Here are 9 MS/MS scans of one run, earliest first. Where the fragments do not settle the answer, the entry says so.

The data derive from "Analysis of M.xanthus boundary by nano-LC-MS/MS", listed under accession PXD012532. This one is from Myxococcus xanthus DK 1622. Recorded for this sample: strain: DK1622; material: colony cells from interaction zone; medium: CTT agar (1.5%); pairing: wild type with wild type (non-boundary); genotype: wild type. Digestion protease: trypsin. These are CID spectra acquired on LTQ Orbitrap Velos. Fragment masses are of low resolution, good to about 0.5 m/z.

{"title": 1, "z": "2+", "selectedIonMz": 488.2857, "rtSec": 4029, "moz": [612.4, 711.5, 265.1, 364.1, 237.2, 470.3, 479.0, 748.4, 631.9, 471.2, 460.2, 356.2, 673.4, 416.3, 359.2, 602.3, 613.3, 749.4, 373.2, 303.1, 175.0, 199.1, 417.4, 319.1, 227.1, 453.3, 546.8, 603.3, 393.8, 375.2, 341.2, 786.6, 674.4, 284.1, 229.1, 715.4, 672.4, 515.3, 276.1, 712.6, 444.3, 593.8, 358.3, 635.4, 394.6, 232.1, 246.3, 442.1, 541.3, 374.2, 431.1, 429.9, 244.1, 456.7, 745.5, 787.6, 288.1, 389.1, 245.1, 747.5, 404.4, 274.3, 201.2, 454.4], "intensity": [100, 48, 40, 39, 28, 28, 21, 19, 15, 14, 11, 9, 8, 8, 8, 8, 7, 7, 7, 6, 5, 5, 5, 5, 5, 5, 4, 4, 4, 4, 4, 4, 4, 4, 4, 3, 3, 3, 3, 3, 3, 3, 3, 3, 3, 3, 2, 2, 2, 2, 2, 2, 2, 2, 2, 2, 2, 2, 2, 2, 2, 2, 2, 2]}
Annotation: 479.0 -> parent-H2O++, 460.2 -> b5, 673.4 -> y7, 416.3 -> y4, 602.3 -> y6, 373.2 -> b4, 303.1 -> y3, 175.0 -> y1, 603.3 -> y6 isotope, 786.6 -> y8, 674.4 -> y7 isotope, 284.1 -> b3-H2O, 672.4 -> b7, 515.3 -> y5, 232.1 -> y2, 442.1 -> b5-H2O, 541.3 -> b6-H2O, 374.2 -> b4 isotope, 787.6 -> y8 isotope
Call: STLASVLAGR via the M+1 peak 0.65 or STALSVLQR via the M+1 peak 0.25

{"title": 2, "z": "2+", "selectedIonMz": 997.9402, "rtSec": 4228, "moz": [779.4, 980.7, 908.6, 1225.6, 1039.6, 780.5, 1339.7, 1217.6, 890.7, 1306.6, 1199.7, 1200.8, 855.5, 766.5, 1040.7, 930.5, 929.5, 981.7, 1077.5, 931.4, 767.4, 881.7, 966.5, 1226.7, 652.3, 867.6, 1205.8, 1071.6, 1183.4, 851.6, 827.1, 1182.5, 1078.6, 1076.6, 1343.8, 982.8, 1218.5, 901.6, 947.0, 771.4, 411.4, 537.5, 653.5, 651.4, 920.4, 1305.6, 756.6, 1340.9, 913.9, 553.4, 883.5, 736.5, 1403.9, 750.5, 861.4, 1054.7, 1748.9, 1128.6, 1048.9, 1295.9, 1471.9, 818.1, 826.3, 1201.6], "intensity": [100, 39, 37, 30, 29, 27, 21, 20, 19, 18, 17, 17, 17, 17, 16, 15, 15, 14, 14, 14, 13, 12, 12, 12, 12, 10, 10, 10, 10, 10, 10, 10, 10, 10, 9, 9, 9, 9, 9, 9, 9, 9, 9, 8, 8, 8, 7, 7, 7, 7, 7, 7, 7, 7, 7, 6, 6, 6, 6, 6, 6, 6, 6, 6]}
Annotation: 1306.6 -> y10, 930.5 -> y7, 1077.5 -> y8, 767.4 -> y6, 652.3 -> y5, 1078.6 -> y8 isotope, 1343.8 -> b12, 537.5 -> y4, 750.5 -> y6-NH3
Call: FGAGNQNTQFYDN[Deamidated]FNTR 0.65 or FGAGNQNTQFYDNFN[Deamidated]TR 0.20
Source protein: DUF1302 domain-containing protein (MXAN_2659, Q1D8Z5)
Protein positions: 54-70
Protein's organism: Myxococcus xanthus

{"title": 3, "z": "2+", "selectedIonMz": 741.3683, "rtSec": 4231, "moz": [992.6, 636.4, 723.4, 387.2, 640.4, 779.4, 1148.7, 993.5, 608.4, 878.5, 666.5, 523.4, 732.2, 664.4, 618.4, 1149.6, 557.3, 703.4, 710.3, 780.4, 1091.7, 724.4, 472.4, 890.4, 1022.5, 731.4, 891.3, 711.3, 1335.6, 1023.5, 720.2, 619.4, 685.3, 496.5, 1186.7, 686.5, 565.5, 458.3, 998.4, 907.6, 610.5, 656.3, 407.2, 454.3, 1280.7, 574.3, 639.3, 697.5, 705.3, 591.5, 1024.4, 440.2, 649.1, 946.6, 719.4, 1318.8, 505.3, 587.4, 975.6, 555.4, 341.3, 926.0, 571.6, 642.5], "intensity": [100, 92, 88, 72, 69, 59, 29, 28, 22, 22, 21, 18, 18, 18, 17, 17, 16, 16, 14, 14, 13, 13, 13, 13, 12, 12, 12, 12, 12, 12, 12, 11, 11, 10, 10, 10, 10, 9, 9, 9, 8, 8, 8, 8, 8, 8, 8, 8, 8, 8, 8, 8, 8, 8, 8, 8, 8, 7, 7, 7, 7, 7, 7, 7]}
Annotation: 992.6 -> y8, 640.4 -> y11++, 779.4 -> y6, 1148.7 -> y10, 993.5 -> y8 isotope, 878.5 -> y7, 664.4 -> y5, 1149.6 -> y10 isotope, 703.4 -> b7, 780.4 -> y6 isotope, 1091.7 -> y9, 1335.6 -> b12, 685.3 -> b7-H2O, 407.2 -> y3, 946.6 -> b9, 1318.8 -> b12-NH3, 587.4 -> b6-NH3, 975.6 -> y8-NH3
Call: TTMGVNVDQEFIK 0.99
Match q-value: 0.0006
Termini: one end was not made by the enzyme

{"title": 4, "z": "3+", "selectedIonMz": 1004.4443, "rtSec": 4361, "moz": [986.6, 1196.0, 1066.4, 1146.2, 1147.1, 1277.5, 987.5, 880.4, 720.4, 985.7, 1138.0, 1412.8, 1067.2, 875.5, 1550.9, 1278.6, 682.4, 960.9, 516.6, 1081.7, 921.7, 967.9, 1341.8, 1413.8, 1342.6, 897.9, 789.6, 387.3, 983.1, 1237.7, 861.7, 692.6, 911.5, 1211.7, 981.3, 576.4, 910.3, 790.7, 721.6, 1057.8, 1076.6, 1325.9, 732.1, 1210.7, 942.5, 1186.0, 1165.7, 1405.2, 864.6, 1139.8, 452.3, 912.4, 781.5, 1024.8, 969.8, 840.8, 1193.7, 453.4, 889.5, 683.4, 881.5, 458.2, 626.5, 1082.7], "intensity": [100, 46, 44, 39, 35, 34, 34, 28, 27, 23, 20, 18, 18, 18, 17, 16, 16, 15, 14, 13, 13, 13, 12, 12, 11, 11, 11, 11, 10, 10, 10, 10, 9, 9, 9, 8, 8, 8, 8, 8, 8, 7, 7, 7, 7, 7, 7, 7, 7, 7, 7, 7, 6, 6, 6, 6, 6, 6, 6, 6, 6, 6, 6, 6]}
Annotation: 1196.0 -> y21++, 1066.4 -> y19++, 1146.2 -> y20++, 1277.5 -> y22++, 880.4 -> b7, 720.4 -> b6, 1412.8 -> y12 or y24-H2O++, 875.5 -> y15++, 682.4 -> y5, 1081.7 -> y9, 967.9 -> y17++, 1341.8 -> y23++, 911.5 -> y7, 1076.6 -> b9, 1210.7 -> y10, 452.3 -> y3, 912.4 -> y7 isotope, 1193.7 -> y10-NH3, 683.4 -> y5 isotope, 881.5 -> b7 isotope, 458.2 -> b4, 1082.7 -> y9 isotope
Call: APC[Carbamidomethyl]EYVC[Carbamidomethyl]PVNATVHSDEGLNDMVYNR via the M+1 peak 0.65 or APC[Carbamidomethyl]EYVC[Carbamidomethyl]PVN[Deamidated]ATVHSDEGLNDMVYNR 0.15

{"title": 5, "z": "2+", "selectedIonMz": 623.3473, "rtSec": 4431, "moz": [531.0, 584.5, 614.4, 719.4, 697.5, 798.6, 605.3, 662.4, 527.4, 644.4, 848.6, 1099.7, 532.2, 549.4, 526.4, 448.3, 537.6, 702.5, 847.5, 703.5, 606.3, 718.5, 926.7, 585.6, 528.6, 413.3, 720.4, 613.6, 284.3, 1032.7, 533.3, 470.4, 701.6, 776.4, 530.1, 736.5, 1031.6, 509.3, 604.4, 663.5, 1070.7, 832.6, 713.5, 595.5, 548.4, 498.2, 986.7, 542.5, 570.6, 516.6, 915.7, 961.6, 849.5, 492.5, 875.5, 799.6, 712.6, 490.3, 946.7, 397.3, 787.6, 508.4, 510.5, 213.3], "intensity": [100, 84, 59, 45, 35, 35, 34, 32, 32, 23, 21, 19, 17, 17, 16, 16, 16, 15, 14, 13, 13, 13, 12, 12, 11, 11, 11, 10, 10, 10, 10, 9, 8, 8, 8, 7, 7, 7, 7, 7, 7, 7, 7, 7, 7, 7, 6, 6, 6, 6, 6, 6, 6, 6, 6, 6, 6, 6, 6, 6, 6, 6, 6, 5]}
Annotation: 584.5 -> y6, 614.4 -> parent-H2O++, 719.4 -> b8, 697.5 -> y7, 798.6 -> y8, 662.4 -> b7, 527.4 -> y5, 644.4 -> b7-H2O, 1099.7 -> b12, 549.4 -> b6, 448.3 -> b5, 537.6 -> y11++, 926.7 -> y10, 585.6 -> y6 isotope, 528.6 -> y5 isotope, 720.4 -> b8 isotope, 470.4 -> y4, 776.4 -> b9, 663.5 -> b7 isotope, 986.7 -> b11, 799.6 -> y8 isotope
Call: GDFGATLGGPILK 0.99
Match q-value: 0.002
Termini: one end was not made by the enzyme

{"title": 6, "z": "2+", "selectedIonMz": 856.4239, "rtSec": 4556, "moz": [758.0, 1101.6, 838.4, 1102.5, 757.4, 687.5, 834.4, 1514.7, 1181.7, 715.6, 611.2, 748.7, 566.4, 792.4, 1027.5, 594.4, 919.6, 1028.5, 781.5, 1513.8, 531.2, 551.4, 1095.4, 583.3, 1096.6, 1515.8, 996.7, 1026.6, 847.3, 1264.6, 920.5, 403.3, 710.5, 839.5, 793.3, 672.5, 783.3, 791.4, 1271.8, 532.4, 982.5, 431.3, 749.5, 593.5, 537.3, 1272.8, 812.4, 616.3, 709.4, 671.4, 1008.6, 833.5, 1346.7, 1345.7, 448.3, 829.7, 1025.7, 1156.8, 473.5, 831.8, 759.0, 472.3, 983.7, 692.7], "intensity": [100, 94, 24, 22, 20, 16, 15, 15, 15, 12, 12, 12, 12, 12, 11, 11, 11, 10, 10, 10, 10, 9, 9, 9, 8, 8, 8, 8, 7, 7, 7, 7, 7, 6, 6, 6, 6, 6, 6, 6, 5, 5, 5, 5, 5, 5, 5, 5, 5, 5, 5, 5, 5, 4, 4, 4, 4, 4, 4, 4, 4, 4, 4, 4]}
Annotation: 1101.6 -> y10, 1102.5 -> y10 isotope, 687.5 -> y6, 834.4 -> y7, 1181.7 -> b10, 611.2 -> b5, 531.2 -> y5, 551.4 -> y10++, 583.3 -> a5, 1264.6 -> y11, 431.3 -> b4-NH3, 448.3 -> b4
Call: LYGNYPGLFRPETGQ 0.90
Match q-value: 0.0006
Termini: one end was not made by the enzyme

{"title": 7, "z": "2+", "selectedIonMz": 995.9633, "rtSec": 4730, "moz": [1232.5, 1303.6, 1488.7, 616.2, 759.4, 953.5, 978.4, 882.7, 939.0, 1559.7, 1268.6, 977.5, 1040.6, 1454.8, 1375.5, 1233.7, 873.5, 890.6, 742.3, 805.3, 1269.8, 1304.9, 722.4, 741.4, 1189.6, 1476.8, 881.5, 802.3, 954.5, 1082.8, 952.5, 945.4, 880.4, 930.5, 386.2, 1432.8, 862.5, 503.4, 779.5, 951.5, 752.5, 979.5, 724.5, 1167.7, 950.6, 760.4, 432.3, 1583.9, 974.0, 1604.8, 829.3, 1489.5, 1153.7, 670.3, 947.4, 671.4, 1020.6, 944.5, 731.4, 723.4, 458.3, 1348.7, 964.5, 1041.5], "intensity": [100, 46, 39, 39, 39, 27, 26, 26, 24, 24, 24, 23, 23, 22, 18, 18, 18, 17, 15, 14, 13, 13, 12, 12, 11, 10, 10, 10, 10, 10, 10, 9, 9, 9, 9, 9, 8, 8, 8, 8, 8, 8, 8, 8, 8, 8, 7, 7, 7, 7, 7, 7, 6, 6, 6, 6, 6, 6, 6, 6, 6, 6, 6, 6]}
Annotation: 1232.5 -> y11, 1303.6 -> y12, 1488.7 -> y14, 616.2 -> y6, 759.4 -> b8, 1559.7 -> y15, 1375.5 -> b13, 1233.7 -> y11 isotope, 873.5 -> y8, 742.3 -> b8-NH3, 741.4 -> b8-H2O, 1189.6 -> b12, 802.3 -> y7, 1432.8 -> b14, 503.4 -> b5, 760.4 -> b8 isotope, 432.3 -> b4, 1489.5 -> y14 isotope, 670.3 -> b7-H2O, 731.4 -> a8
Call: FGQVAGQAPFDAWGPDEAK 0.90
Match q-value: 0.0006
Source protein: Acyl-CoA dehydrogenase (MXAN_4671, Q1D3D6)
Protein positions: 25-43
Protein's organism: Myxococcus xanthus
Termini: one end was not made by the enzyme

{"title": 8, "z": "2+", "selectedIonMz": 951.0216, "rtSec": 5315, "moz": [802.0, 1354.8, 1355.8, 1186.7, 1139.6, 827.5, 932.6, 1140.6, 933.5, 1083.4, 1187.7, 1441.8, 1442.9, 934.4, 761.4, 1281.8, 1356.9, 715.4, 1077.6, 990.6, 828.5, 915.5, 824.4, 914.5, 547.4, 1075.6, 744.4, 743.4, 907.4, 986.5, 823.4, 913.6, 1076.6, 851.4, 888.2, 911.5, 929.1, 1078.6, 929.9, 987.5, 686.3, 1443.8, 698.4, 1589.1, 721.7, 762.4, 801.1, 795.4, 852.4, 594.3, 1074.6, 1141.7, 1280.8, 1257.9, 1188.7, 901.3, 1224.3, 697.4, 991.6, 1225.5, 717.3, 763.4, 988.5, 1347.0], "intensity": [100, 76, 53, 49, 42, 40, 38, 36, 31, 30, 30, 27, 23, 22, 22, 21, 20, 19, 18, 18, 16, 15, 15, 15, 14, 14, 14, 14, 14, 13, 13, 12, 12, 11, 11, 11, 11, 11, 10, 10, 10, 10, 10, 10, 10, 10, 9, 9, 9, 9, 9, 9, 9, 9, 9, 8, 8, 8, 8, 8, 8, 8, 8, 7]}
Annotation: 1354.8 -> y12, 1355.8 -> y12 isotope, 1186.7 -> y10, 827.5 -> y7, 1187.7 -> y10 isotope, 1441.8 -> y13, 1442.9 -> y13 isotope, 715.4 -> b7, 990.6 -> y8, 828.5 -> y7 isotope, 547.4 -> b5, 911.5 -> b9, 698.4 -> b7-NH3, 721.7 -> y13++, 795.4 -> b8-NH3 or y14++, 1074.6 -> b10, 697.4 -> b7-H2O, 991.6 -> y8 isotope
Call: AQLFSPAPVYPELEIAR 0.99
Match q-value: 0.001
Source protein: Dipeptidyl-peptidase (MXAN_3774, Q1D5W7)
Protein positions: 435-451
Protein's organism: Myxococcus xanthus
Termini: one end was not made by the enzyme

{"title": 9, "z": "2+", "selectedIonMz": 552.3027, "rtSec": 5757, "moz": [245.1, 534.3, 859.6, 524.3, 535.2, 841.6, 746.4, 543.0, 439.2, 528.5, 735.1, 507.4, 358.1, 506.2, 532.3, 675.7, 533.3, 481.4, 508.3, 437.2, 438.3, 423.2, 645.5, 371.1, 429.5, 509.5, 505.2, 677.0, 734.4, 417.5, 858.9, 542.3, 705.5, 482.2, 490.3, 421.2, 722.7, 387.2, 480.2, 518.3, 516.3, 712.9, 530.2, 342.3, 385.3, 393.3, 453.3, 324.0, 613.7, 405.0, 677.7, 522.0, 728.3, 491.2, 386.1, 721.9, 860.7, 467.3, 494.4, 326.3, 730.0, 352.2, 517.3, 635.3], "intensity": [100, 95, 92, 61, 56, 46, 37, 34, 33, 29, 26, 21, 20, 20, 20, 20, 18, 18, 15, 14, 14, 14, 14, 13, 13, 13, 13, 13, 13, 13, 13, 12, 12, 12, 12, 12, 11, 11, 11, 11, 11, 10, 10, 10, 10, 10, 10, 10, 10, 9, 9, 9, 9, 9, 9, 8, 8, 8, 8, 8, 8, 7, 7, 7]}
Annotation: 245.1 -> y2, 859.6 -> b8, 841.6 -> b8-H2O, 746.4 -> b7, 543.0 -> parent-H2O++, 358.1 -> y3, 429.5 -> y4, 705.5 -> y6, 860.7 -> b8 isotope
Call: ALTLFEALPE 0.55